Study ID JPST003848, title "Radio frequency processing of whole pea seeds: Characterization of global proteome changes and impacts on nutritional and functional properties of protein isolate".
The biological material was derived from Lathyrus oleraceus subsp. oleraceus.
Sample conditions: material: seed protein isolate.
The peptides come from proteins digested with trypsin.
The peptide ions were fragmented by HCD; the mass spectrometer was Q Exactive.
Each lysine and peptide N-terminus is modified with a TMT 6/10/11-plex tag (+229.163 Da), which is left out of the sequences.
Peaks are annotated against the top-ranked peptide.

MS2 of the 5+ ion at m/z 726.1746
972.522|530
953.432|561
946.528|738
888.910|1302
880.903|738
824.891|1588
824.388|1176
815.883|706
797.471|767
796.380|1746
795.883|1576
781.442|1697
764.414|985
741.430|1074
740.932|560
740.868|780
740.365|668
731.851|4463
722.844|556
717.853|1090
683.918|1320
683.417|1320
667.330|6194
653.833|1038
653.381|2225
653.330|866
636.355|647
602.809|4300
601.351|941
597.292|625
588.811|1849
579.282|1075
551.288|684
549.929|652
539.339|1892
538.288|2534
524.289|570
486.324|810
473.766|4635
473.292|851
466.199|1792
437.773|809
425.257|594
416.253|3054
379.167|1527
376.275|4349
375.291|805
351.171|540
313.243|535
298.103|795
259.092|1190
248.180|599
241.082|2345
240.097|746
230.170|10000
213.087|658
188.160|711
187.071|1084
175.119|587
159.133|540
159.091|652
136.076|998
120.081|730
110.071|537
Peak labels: 376.275 y1 +K, 539.339 y2 +Y, 653.381 y3 +N, 781.442 y4 +Q, 683.417 y7^2 +KQV, 416.253 b3^2 +KED, 946.528 b4 +D, 473.766 b4^2, 538.288 b5^2 +E, 602.809 b6^2 +E, 667.330 b7^2 +E, 731.851 b8^2 +E, 795.883 b9^2 +Q, 824.388 b10^2 +G, 888.910 b11^2 +E, 953.432 b12^2 +E, 636.355 y3-17, 764.414 y4-17, 722.844 b8-18^2, 815.883 b10-17^2, 187.071 int(GE), 241.082 int(EE-18), 259.092 int(EE), 486.324 int(KQ), 136.076 imm(Y), 230.170 tag ion, 683.918 y7^2 isotope, 796.380 b9^2 isotope, 824.891 b10^2 isotope
Possible sequences:
- KEDDEEEEQGEEEINKQVQNYK 99%
Elemental formula: C143[13C]16H252N34[15N]4O57
Monoisotopic mass: 3625.8407 Da
Mass error: -1.1 ppm
Cleavages seen: 15 of 21
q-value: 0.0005
Measured neutral mass: 3625.837 Da
Order not shown by the fragments: K1-D3, E13-N15, K16-V18